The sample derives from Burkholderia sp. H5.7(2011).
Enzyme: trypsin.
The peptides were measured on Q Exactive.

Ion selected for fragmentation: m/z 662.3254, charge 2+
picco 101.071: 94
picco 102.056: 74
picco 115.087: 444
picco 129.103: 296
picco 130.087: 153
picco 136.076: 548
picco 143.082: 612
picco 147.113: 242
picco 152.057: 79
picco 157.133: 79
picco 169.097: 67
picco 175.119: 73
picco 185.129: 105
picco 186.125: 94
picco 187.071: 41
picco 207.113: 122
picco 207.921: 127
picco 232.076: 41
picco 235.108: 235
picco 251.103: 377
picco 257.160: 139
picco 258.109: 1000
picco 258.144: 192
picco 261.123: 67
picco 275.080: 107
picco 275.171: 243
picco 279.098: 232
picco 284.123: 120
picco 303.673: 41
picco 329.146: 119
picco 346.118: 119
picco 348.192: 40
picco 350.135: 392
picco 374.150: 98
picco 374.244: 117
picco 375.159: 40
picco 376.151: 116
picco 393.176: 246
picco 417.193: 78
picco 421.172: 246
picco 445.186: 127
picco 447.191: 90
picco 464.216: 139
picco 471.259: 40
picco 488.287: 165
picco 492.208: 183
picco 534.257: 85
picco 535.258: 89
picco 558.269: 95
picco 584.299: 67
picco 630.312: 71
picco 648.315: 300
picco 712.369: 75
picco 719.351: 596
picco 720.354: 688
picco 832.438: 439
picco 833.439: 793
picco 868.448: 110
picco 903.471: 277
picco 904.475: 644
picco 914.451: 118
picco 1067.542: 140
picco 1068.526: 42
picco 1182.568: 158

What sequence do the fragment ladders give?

Neutral mass 1322.636 Da (precursor m/z 662.3254, 2+).

y-ion series, C-terminus onward, starting at 19.018 (water plus a proton):
y1 147.113: +128.095 = K
y2 275.171: +128.058 = Q
y3 374.244: +99.073 = V
y4 488.287: +114.043 = N
y5 648.315: +160.028 = C(+57.02)
y6 719.351: +71.036 = A
y7 832.438: +113.087 = L/I
y8 903.471: +71.033 = A
From the last y ion to the intact peptide (MH+): 420.17 = an open gap

Start at 1.007 (a proton) and follow the b series from the N-terminus:
b2 143.082: +142.075 = possibly A + A
b3 258.109: +115.027 = D
b4 421.172: +163.063 = Y
b5 492.208: +71.036 = A

Sequence with mass gaps: [142.075 Da]DYALAC[+57.0215]NVQK. L = Leu or Ile.

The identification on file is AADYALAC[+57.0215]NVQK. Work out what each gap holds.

The gap of 142.075 is AA, calculated 142.074.
Total: 1322.629 Da calculated, 1322.636 Da from the precursor.

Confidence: 0.99
Peak annotations:
| m/z | ion |
|---|---|
| 101.071 | imm. Q |
| 115.087 | a2 |
| 129.103 | y1-H2O |
| 130.087 | y1-NH3 |
| 136.076 | imm. Y |
| 143.082 | b2 |
| 147.113 | y1 |
| 157.133 | int AL-CO |
| 185.129 | int AL |
| 187.071 | int AD |
| 207.113 | int YA-CO |
| 232.076 | int AC[+57.0215] |
| 235.108 | int YA |
| 251.103 | int DY-CO |
| 257.160 | y2-H2O |
| 258.109 | b3 |
| 258.144 | y2-NH3 |
| 275.080 | int C[+57.0215]N |
| 275.171 | y2 |
| 279.098 | int DY |
| 346.118 | int AC[+57.0215]N |
| 348.192 | int YAL |
| 350.135 | int ADY |
| 374.150 | int C[+57.0215]NV |
| 374.244 | y3 |
| 393.176 | a4 |
| 421.172 | b4 |
| 445.186 | int AC[+57.0215]NV |
| 464.216 | a5 |
| 471.259 | y4-NH3 |
| 488.287 | y4 |
| 492.208 | b5 |
| 648.315 | y5 |
| 719.351 | y6 |
| 832.438 | y7 |
| 903.471 | y8 |